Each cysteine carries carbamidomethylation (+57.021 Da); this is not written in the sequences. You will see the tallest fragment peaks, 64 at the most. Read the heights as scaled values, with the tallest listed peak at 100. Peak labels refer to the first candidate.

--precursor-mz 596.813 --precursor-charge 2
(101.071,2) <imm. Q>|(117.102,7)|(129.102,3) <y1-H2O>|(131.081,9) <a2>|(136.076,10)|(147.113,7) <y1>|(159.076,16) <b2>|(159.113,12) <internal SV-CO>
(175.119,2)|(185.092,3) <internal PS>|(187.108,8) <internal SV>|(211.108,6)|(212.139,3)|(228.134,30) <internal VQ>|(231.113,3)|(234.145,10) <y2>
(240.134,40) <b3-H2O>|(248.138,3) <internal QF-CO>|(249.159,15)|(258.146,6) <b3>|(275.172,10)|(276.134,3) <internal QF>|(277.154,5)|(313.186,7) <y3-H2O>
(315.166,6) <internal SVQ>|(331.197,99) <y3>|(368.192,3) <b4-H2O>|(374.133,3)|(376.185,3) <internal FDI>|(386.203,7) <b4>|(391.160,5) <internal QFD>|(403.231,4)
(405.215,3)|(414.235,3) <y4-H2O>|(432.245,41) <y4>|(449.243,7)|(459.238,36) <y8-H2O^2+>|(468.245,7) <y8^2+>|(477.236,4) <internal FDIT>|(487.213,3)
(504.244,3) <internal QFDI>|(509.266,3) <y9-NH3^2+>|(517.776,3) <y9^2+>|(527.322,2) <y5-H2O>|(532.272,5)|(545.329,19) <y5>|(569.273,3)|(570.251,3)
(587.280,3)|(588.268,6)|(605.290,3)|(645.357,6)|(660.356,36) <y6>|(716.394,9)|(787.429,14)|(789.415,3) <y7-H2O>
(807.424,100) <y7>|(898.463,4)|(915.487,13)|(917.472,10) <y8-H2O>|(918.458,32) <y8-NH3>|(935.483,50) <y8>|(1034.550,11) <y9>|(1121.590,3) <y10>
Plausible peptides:
1. ASVQFDITPSK (confidence 99%)
Matched intensity: 81%
Bond coverage: 10 of 10
Measured neutral mass: 1191.611 Da
Order not shown by the fragments: none
Likely interfering peptide: YLQAALEVER (2+), giving 175.119 [y1], 277.154 [b2], 403.231 [y3], 405.215 [b3], 532.272 [y4], 645.357 [y5], 716.394 [y6], 787.429 [y7], 915.487 [y8]

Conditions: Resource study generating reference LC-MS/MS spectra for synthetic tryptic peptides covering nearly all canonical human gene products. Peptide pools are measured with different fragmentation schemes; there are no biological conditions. Sample details: run type: standard. Fragmentation mode: HCD. These are synthetic peptides, not a digest.